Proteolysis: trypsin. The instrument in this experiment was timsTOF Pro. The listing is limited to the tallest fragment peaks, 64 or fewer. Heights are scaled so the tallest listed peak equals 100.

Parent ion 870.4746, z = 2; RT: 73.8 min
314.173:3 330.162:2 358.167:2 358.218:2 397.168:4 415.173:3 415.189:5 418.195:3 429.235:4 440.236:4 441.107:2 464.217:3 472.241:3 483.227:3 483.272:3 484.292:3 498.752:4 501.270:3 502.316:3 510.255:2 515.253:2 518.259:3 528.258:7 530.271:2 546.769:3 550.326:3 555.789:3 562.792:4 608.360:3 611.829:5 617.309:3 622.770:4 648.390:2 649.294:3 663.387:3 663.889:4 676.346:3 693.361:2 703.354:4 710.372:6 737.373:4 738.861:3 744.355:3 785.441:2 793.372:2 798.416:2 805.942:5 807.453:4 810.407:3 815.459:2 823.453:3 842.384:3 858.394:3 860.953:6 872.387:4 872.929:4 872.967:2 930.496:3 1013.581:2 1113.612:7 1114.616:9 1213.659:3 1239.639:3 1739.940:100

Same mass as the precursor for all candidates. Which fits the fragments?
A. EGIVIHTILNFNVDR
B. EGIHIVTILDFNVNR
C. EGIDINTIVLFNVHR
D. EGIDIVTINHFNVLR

Answer: D, EGIDIVTINHFNVLR. b and y ions matched: 1 for A, 1 for B, 5 for C and 8 for D.

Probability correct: 0.99
Peak identities:
648.39 → y5
785.44 → y6
1113.61 → y9
663.39 → y11++
805.94 → y14++
415.19 → b4
528.26 → b5
1239.64 → b11
484.29 → y4-NH3
397.17 → b4-H2O
510.26 → b5-H2O
710.37 → b7-H2O
823.45 → b8-H2O
1739.94 → parent
663.89 → y11++ M+1
1114.62 → y9 M+1